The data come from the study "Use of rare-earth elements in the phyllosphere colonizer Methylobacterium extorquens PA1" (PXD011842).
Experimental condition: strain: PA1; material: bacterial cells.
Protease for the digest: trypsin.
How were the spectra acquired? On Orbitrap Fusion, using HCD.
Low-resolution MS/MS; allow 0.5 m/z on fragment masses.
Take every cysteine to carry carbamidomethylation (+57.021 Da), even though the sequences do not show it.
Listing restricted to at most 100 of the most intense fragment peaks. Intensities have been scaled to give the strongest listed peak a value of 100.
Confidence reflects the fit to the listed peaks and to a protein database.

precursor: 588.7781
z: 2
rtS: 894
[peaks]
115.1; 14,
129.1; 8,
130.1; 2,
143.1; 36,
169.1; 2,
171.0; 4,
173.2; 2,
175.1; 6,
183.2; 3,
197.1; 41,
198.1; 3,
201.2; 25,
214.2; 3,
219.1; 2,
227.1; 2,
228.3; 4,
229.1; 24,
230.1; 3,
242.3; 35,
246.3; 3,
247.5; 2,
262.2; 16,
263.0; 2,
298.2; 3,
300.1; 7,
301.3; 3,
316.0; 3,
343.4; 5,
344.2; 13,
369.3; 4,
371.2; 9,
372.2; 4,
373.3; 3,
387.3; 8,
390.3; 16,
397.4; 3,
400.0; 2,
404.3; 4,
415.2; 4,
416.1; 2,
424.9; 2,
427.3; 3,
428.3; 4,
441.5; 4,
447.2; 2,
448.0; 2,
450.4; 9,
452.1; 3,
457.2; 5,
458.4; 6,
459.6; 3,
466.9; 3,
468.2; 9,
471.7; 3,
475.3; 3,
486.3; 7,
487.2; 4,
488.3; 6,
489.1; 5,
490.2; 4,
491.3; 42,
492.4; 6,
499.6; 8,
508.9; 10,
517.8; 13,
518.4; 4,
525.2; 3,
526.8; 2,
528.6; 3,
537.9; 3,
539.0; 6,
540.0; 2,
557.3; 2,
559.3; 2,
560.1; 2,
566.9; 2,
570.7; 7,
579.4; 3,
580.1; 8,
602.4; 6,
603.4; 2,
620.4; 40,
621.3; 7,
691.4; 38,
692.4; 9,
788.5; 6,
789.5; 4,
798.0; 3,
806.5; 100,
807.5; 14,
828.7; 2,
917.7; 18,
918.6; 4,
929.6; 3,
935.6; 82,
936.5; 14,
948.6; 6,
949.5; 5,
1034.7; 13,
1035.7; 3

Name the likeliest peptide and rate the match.
1. AAVEDAETQSR (0.99)

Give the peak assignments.
mz,ion
115.1,a2
143.1,b2
175.1,y1
214.2,a3
242.3,b3
262.2,y2
371.2,b4
390.3,y3
468.2,y8++ or b5-H2O
486.3,b5
491.3,y4
492.4,y4 13C
508.9,y9-H2O++
517.8,y9++
557.3,b6
602.4,y5-H2O
620.4,y5
621.3,y5 13C
691.4,y6
692.4,y6 13C
788.5,y7-H2O
806.5,y7
807.5,y7 13C
935.6,y8
936.5,y8 13C
1034.7,y9
1035.7,y9 13C

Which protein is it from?
Maltokinase (treS, A0A1S1P8L9), residues 1032 to 1042.